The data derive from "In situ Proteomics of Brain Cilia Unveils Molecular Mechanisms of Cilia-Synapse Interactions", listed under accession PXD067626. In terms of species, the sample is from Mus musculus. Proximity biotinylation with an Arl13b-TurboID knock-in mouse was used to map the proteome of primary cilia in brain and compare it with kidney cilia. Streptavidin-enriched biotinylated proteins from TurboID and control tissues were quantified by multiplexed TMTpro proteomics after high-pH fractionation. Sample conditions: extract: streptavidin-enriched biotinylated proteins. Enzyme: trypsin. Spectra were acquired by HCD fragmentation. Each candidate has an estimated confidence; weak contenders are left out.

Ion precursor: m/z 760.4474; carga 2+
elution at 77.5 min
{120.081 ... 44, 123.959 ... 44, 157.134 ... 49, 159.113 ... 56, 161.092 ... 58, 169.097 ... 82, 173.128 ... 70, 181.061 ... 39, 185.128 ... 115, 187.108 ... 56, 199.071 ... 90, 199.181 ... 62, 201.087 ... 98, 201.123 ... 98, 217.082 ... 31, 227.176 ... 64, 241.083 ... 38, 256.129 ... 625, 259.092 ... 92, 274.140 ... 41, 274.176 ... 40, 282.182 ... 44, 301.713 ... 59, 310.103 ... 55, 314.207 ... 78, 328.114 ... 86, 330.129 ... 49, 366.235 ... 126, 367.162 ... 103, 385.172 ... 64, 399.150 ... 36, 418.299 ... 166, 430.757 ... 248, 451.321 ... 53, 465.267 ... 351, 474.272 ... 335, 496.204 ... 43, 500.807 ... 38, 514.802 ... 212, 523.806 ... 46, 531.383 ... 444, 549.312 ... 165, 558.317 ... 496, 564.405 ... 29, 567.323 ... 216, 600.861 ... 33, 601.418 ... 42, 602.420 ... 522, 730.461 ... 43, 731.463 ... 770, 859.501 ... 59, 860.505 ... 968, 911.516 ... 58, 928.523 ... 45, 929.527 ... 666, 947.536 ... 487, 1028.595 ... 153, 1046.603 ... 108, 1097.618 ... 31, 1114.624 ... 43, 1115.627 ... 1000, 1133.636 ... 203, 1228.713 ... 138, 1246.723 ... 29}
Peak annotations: y2 161.09, y3 274.18, b1 418.30, b2 531.38, b3 602.42, b4 731.46, b5 860.51, b6 947.54, b7 1046.60, b8 1133.64, b9 1246.72, b6-H2O 929.53, b7-H2O 1028.60, b8-H2O 1115.63, b9-H2O 1228.71, int IA-CO 157.13, int SV-CO 159.11, int SV-H2O 169.10, int SL-CO 173.13, int IA 185.13, int SV 187.11, int ES-H2O 199.07, int LL-CO 199.18, int AE 201.09, int SL 201.12, int ES 217.08, int LL 227.18, int EE-H2O 241.08, int SVS-H2O 256.13, int EE 259.09, int SVS 274.14, int SLL 314.21, int AEE 330.13
Best candidate: (tmtpro)-LIAEESVSLLAA
How sure: 0.99
PTMs: a TMTpro tag on the N-terminus; Formula: C62[13C]7H119N13[15N]2O22; Monoisotopic mass: 1518.8830 Da; Mass error: -1.8 ppm; Explained intensity: 70%; Bond coverage: 10 of 11; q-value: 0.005; Specificity: one end was not made by the enzyme; Stretches of unproven order: none